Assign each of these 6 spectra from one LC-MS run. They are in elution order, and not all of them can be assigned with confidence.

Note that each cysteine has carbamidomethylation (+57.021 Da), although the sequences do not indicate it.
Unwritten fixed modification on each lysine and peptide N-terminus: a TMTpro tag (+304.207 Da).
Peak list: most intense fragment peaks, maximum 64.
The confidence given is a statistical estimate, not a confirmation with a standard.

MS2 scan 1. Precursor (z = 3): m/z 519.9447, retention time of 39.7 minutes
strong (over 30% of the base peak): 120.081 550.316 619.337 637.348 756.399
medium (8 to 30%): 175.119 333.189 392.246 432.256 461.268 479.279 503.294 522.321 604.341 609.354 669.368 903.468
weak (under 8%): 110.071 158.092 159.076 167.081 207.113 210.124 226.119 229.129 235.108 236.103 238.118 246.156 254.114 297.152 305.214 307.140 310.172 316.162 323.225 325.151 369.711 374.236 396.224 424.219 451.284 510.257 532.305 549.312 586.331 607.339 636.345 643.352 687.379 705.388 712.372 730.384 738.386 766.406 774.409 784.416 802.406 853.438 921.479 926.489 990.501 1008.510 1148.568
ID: SSASFS(-h2o)TTAVSAR, probability 60%; SSASFST(-h2o)TAVSAR, probability 25%
Assigned peaks (first sequence): y1 +R at 175.119, y2 +A at 246.156, y3 +S at 333.189, y4 +V at 432.256, y5 +A at 503.294, y6 +T at 604.341, y7 +T at 705.388, y8 +S(-h2o) at 774.409, y9 +F at 921.479, y10 +S at 1008.510, b1 +S at 392.246, b2 +S at 479.279, b3 +A at 550.316, b4 +S at 637.348, b5 +F at 784.416, b6 +S(-h2o) at 853.438, y1-NH3 at 158.092, y2-NH3 at 229.129, y3-NH3 at 316.162, y6-H2O at 586.331, y7-H2O at 687.379, y8-H2O at 756.399, y9-H2O at 903.468, y10-H2O at 990.501, y12-H2O at 1148.568, b2-H2O at 461.268, b3-H2O at 532.305, b4-H2O at 619.337, b5-H2O at 766.406, a2 at 451.284, a3 at 522.321, a4 at 609.354, int. SA at 159.076, int. SF-CO at 207.113, int. SF at 235.108, immonium F at 120.081, intact tag at 305.214

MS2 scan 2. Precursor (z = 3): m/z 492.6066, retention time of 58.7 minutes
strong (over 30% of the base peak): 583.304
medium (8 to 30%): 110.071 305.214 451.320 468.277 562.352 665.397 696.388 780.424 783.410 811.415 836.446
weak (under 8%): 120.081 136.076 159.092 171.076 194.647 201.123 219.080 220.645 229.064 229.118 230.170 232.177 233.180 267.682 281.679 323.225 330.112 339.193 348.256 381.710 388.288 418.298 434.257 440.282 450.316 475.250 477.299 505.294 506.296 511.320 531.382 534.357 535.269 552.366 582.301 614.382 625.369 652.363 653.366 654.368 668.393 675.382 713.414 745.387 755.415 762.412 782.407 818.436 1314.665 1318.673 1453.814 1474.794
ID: YDIDMT(-h2o)K, probability 90%
Assigned peaks: y1 +K at 451.320, y2 +T(-h2o) at 534.357, y2++ at 267.682, y3 +M at 665.397, y4 +D at 780.424, b1 +Y at 468.277, b2 +D at 583.304, b3 +I at 696.388, b4 +D at 811.415, y4-H2O at 762.412, y4-H2O++ at 381.710, a1 at 440.282, a3 at 668.393, int. DI-CO at 201.123, int. DI at 229.118, int. DMT(-h2o) at 330.112, immonium Y at 136.076, intact tag at 305.214

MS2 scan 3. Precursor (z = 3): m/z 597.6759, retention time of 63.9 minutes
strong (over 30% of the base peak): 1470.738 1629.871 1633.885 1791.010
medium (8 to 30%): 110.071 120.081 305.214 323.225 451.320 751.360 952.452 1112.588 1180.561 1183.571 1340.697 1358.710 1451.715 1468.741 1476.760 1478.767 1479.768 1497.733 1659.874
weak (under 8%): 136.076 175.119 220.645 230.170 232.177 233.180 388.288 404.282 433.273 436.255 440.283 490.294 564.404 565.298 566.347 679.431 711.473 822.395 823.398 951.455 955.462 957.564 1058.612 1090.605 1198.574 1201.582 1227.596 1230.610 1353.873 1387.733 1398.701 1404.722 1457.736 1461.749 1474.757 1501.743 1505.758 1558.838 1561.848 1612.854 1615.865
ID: not identified

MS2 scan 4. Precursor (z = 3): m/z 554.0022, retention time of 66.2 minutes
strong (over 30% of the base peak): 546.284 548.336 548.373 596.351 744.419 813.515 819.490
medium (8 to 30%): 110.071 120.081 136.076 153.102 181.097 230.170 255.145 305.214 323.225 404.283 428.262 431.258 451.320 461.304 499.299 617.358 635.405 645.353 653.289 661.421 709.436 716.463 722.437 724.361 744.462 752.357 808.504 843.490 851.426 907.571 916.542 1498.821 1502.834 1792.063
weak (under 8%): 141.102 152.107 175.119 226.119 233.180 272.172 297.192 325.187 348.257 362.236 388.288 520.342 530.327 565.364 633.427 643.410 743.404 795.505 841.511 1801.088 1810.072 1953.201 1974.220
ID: VGSLT(-h2o)PPSSPK, probability 90%
Assigned peaks: y1 +K at 451.320, y2 +P at 548.373, y3 +S at 635.405, y4 +S at 722.437, y5 +P at 819.490, y6 +P at 916.542, b1 +V at 404.283, b2 +G at 461.304, b3 +S at 548.336, b4 +L at 661.421, b5 +T(-h2o) at 744.462, b6 +P at 841.511, b3-H2O at 530.327, b4-H2O at 643.410, a3 at 520.342, a4 at 633.427, a5 at 716.463, a6 at 813.515, intact tag at 305.214

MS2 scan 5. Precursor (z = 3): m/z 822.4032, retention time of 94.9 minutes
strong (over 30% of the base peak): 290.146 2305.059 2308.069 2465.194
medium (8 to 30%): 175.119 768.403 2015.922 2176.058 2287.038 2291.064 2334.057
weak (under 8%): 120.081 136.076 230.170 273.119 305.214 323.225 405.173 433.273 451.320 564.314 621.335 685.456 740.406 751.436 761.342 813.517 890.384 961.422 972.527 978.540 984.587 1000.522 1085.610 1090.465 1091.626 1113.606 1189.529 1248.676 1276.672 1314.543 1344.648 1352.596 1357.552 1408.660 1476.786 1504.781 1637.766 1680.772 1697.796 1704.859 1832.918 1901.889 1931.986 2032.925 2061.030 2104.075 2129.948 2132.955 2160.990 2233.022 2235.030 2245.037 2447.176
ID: no peptide assigned

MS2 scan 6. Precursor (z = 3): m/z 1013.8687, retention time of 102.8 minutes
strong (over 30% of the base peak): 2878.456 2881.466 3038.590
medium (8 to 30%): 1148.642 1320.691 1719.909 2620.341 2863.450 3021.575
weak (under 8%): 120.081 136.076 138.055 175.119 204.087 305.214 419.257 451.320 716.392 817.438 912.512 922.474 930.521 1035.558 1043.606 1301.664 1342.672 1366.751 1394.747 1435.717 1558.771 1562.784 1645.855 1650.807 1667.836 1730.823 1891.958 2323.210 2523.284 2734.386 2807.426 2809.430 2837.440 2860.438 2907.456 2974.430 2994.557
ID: NPAETLLLSEPLDGDLLGQYSQLAR with a sodium ion in place of a proton (+21.982 Da); the site is not settled, probability 90%
Assigned peaks: y1 +R at 175.119, y8 at 922.474, y9 +L at 1035.558, y10 +L at 1148.642, y12 +GD at 1320.691, y13 +D at 1435.717, y15 +PL at 1645.855, b1 +N at 419.257, b4 +PAE at 716.392, b5 +T at 817.438, b6 +L at 930.521, b7 +L at 1043.606, b10 +LSE(na) at 1394.747, b13 +PLD at 1719.909, b15 +GD at 1891.958, b6-H2O at 912.512, a10 at 1366.751, immonium Y at 136.076, intact tag at 305.214

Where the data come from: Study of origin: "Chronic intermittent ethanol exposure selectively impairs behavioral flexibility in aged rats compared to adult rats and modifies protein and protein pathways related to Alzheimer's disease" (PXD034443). The biological source of the sample is Rattus norvegicus. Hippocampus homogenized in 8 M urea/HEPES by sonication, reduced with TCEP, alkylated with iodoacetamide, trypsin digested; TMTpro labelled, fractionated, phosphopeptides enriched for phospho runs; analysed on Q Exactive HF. Recorded for this sample: material: hippocampus; time: aged (70 weeks old at start); tmt mix: ethanol gavage and water gavage rats; fraction: 1. Protease: trypsin. Measurements were performed with Q Exactive HF as the instrument.